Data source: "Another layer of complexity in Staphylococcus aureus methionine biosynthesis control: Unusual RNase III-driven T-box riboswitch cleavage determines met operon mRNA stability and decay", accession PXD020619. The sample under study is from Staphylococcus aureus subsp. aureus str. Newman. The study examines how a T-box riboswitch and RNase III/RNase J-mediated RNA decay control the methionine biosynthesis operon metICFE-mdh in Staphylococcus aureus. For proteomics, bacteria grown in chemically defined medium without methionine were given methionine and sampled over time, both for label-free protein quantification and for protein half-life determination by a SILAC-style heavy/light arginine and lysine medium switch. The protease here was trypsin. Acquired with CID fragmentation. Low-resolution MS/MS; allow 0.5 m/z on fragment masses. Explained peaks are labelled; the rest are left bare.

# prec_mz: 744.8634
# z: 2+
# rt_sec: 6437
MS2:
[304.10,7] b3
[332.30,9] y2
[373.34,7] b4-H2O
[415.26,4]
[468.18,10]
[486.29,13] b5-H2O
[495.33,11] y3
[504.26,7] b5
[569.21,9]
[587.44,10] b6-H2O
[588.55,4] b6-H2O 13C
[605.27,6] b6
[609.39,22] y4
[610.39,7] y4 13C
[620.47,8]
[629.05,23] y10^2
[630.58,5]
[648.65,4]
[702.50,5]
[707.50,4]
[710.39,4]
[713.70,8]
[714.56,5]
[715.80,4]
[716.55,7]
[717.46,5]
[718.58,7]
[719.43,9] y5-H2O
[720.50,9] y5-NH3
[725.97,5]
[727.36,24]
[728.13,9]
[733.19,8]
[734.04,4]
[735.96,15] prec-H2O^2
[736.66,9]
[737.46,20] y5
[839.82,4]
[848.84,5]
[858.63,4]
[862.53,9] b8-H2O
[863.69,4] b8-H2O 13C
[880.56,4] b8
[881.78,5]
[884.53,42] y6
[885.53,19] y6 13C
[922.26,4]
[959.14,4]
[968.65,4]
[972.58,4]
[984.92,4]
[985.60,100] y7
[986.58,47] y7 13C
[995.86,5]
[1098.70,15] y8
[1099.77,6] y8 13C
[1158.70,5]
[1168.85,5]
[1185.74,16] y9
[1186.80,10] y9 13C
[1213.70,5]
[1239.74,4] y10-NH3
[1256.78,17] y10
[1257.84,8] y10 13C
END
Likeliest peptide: TMASITFQNYFR[+10.0083], 99%
Mods: a heavy SILAC label on R12
Precursor mass error: +1.1 ppm
Share of listed intensity explained: 70%
Cleavages seen: 9 of 11
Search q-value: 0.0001
From protein: Protein translocase subunit SecA 1 (secA1, A6QF62)
Position in protein: 357-368
Protein's organism: Staphylococcus aureus